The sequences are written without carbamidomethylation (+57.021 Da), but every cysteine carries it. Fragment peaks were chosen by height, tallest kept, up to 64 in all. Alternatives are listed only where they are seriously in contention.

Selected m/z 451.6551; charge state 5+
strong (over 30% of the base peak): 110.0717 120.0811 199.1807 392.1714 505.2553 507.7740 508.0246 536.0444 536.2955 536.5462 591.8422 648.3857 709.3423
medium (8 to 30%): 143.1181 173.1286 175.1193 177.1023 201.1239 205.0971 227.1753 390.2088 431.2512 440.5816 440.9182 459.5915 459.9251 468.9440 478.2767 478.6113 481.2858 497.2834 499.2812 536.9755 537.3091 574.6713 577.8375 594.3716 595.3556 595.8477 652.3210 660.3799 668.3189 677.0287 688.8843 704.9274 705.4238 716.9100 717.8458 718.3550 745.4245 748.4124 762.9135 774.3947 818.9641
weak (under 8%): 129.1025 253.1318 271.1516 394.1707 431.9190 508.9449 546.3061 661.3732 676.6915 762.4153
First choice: LINRPIIVFRGEHGFIGCR, probability 99%
Modified residues: only the fixed ones | Elemental formula: C102H164N32O24S | Theoretical neutral mass: 2253.2317 Da | Error: +3.3 ppm | Matched intensity: 39% | Backbone bonds with an ion: 11 of 18 | Protein's organism: Homo sapiens | Residues the ladder does not order: N3-P5, F9-E12, G17-C18
Fragment matches: 175.12 -> y1; 392.17 -> y3; 505.26 -> y4; 253.13 -> y4++; 652.32 -> y5; 709.34 -> y6; 668.32 -> y11++; 717.85 -> y12++; 774.39 -> y13++; 676.69 -> y17+++; 227.18 -> b2; 594.37 -> b5; 704.93 -> b12++; 199.18 -> a2; 481.29 -> int(INRP); 110.07 -> imm(H); 120.08 -> imm(F); 677.03 -> y17+++ isotope; 705.42 -> b12++ isotope

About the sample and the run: The sample analysed here came from Homo sapiens. The sample: extract: whole proteome; method: triplex SILAC (light/medium/heavy), basic reversed-phase fractionation, Q Exactive; silac mix: light DMSO, medium lenalidomide 1 uM, heavy lenalidomide 10 uM; fraction: 10. Digestion of the proteins employed trypsin. Fragmentation used: HCD.